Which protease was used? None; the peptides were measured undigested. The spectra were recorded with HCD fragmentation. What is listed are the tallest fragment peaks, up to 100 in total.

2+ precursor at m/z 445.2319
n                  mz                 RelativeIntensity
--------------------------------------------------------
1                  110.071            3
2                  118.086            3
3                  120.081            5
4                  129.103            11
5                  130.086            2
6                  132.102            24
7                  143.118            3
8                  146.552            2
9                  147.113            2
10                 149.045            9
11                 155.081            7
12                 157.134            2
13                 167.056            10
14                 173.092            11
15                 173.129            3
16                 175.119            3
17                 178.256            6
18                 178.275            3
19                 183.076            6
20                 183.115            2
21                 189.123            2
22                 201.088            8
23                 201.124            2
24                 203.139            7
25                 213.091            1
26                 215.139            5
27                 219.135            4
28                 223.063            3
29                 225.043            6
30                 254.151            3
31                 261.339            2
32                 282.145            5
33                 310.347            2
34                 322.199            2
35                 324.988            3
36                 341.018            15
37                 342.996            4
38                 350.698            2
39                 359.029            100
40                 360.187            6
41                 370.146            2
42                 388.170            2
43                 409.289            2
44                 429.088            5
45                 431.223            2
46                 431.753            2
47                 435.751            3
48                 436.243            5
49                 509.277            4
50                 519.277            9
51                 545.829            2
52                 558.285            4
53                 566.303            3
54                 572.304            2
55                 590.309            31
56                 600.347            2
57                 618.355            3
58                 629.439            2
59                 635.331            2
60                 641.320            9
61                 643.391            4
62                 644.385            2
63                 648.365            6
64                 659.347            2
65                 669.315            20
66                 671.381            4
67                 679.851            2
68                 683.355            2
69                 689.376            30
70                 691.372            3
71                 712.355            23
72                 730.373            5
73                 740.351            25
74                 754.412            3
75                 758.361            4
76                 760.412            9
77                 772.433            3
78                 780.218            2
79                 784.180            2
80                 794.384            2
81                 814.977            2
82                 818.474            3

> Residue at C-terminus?
L/I = leucine or isoleucine.

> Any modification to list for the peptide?
No modification to report.

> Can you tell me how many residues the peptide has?
A total of 9 residues.

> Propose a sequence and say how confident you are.
EAVARGCAL, 99%

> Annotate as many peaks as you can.
132.102: y(1) | 203.139: y(2) | 519.277: y(5) | 590.309: y(6) | 689.376: y(7) | 760.412: y(8) | 201.088: b(2) | 758.361: b(8) | 183.076: b(2)-H2O | 282.145: b(3)-H2O | 566.303: b(6)-H2O | 669.315: b(7)-H2O | 740.351: b(8)-H2O | 173.092: a(2)

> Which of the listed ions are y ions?
y1, y2, y5, y6, y7 and y8.